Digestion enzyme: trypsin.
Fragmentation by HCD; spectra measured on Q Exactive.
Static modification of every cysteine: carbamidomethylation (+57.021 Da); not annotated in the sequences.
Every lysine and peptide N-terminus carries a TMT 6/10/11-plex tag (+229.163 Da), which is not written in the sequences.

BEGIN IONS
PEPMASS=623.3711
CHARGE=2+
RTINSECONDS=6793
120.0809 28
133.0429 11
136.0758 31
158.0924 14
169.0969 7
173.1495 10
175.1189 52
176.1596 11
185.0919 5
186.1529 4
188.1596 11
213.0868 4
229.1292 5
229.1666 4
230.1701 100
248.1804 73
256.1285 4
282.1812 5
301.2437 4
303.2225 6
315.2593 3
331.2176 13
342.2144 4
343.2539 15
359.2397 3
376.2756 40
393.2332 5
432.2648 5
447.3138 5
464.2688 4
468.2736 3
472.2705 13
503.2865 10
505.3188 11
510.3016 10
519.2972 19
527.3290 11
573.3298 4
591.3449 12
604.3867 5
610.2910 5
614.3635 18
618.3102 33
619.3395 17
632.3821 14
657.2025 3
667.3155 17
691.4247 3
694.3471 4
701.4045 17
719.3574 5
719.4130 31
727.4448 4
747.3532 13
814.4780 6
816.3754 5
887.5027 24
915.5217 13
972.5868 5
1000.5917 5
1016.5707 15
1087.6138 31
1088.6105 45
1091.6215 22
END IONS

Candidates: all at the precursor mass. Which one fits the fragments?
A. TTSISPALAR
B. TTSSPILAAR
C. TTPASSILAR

A - TTSISPALAR. Number of matched b and y ions: 14 for A, 8 for B and 8 for C.

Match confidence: 0.99
Matched peaks:
y1-NH3 158.0924
y1 175.1189
y2-NH3 229.1292
whole tag 230.1701
internal-SPA 256.1285
internal-PAL 282.1812
a1 303.2225
b1 331.2176
y3-NH3 342.2144
y3 359.2397
b2 432.2648
y5-NH3 510.3016
b3 519.2972
y5 527.3290
a4 604.3867
y6 614.3635
b4 632.3821
b5-H2O 701.4045
b5 719.4130
y7 727.4448
y8 814.4780
b7 887.5027
y9 915.5217
a8 972.5868
b8 1000.5917